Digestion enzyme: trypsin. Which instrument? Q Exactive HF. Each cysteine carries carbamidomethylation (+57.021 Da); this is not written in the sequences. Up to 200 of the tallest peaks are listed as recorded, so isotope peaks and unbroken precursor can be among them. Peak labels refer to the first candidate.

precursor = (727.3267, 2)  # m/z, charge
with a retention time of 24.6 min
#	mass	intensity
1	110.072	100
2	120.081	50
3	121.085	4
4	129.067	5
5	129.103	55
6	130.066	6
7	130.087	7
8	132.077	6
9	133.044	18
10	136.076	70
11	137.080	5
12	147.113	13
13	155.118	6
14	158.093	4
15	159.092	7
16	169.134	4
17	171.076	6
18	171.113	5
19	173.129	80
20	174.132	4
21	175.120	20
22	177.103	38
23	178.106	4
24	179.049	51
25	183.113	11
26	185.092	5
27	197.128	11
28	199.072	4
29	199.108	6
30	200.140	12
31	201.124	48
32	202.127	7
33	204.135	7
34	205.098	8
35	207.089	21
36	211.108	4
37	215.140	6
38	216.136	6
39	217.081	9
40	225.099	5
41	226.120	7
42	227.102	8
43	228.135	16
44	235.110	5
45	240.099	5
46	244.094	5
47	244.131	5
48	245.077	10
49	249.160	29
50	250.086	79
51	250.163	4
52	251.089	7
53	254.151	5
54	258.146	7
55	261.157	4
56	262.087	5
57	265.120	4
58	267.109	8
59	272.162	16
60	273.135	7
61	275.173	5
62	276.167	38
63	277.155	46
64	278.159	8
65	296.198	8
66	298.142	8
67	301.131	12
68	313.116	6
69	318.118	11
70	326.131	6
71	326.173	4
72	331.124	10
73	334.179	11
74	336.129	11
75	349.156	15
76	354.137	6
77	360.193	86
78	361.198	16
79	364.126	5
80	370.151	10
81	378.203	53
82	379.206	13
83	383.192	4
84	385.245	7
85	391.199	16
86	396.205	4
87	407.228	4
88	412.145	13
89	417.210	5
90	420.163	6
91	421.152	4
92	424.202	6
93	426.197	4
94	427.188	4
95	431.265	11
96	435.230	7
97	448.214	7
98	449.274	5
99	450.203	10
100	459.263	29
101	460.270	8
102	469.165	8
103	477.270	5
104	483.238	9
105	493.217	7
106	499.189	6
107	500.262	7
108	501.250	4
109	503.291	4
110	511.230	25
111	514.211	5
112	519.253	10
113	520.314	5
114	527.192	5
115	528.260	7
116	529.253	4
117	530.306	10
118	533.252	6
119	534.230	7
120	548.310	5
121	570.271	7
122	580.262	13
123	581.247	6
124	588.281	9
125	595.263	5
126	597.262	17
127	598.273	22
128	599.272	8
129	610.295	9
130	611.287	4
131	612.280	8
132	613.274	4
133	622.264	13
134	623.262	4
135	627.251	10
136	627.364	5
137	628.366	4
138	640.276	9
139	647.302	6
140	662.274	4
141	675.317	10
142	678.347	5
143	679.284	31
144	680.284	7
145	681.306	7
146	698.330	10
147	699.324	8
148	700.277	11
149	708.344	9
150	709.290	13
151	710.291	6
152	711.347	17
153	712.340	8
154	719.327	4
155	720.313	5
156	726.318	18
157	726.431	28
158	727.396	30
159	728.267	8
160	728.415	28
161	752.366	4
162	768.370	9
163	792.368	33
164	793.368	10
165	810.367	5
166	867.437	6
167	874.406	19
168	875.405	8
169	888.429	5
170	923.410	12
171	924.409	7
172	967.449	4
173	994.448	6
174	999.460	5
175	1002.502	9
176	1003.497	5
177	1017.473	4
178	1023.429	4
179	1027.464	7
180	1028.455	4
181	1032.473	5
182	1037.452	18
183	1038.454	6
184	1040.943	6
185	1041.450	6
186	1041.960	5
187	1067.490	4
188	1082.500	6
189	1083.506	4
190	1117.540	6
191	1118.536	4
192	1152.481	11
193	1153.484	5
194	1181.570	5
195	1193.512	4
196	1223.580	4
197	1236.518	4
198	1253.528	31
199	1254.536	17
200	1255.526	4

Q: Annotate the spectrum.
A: imm(C(cam)) (133.04); y1-NH3 (158.09); a2 (173.13); a2 M+1 (174.13); y1 (175.12); b2-H2O (183.11); b2 (201.12); b2 M+1 (202.13); int AGD (244.09); y2 (276.17); int TDN-H2O (313.12); int TDN (331.12); y3 (391.20); y4 (448.21); b5-NH3 (514.21); y5 (519.25); y6 (679.28); y6 M+1 (680.28); y7 (792.37); y7 M+1 (793.37); y8 (923.41); y8 M+1 (924.41); y9 (1037.45); y9 M+1 (1038.45); y10 (1152.48); y10 M+1 (1153.48); y11 (1253.53); y11 M+1 (1254.54)

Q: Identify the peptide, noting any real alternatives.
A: TVTDNMLCAGDTR
Reliability: 99%
Close rivals: none close

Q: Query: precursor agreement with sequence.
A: Calculated m/z: 727.3241; error: +3.5 ppm.